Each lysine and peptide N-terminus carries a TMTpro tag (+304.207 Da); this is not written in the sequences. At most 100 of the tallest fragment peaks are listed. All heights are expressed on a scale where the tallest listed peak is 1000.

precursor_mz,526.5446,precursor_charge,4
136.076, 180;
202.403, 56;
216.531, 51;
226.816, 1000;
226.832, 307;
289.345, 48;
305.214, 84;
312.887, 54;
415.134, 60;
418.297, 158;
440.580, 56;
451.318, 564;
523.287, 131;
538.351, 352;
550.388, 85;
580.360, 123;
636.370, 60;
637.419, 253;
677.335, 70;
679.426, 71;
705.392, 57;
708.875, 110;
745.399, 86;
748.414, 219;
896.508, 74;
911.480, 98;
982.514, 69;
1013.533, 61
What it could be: {"ISQDYAQNEIVSK": "99%"}
PTMs: only the fixed ones; Matched intensity: 44%; From protein: AMP-ligase (Bd3151, Q6MIK4); Organism: Bdellovibrio bacteriovorus
Peak assignments: {"136.076": "Imm-Y", "305.214": "intact tag", "418.297": "b(1)", "451.318": "y(1)", "538.351": "y(2)", "637.419": "y(3)", "748.414": "b(4)", "911.480": "b(5)", "982.514": "b(6)"}

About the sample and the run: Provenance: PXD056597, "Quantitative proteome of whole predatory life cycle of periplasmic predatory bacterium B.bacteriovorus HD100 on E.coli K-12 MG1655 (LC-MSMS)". Sample origin: Bdellovibrio bacteriovorus HD100. Proteolytic enzyme: trypsin. Which instrument? Orbitrap Fusion Lumos.